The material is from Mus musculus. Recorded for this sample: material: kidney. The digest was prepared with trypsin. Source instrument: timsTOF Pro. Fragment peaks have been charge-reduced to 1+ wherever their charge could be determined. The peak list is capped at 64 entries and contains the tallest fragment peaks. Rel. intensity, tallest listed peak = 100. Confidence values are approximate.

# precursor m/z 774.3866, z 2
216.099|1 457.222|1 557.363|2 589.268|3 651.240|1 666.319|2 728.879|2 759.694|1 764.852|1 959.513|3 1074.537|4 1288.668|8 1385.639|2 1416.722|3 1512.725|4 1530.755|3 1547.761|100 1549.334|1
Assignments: 557.363 is y5, 959.513 is y9, 1074.537 is y10, 1288.668 is y11, 1416.722 is y12, 589.268 is b4, 1547.761 is p
Call: MQK(hib)DGEESPTVLK
Estimated probability: 0.40
Next best: none
Measured neutral mass: 1546.759 Da